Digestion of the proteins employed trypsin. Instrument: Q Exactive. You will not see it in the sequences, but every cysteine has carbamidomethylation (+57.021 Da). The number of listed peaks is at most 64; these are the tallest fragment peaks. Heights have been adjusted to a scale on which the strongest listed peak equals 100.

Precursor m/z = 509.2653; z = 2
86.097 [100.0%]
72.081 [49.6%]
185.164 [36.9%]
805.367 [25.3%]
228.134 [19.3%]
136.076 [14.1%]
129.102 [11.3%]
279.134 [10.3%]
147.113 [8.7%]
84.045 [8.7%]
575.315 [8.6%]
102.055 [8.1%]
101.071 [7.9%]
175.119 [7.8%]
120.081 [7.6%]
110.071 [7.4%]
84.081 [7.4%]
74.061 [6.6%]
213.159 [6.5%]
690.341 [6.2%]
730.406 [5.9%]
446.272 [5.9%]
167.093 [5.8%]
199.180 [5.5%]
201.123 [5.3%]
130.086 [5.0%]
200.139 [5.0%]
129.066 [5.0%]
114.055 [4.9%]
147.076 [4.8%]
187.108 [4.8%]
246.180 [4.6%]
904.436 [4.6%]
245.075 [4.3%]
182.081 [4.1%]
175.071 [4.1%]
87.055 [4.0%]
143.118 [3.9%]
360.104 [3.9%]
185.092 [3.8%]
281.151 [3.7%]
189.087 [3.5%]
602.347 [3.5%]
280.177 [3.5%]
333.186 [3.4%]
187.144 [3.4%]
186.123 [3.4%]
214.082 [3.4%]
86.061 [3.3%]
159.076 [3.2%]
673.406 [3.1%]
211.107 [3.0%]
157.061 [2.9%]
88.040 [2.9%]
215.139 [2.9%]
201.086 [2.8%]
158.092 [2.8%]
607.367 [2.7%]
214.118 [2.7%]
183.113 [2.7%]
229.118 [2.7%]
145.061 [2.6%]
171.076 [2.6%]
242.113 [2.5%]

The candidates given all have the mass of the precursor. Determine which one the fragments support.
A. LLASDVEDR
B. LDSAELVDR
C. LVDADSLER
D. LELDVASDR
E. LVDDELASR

E
b and y ions matched: 2 for A, 3 for B, 5 for C, 2 for D and 8 for E.

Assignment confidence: near certain
Fragment assignments: 175.119 y1, 333.186 y3, 446.272 y4, 575.315 y5, 690.341 y6, 805.367 y7, 904.436 y8, 213.159 b2, 158.092 y1-17, 185.164 a2, 159.076 AS internal, 245.075 DE internal, 360.104 DDE internal, 72.081 immonium V, 84.045 immonium E-18, 86.097 immonium L/I, 88.040 immonium D, 102.055 immonium E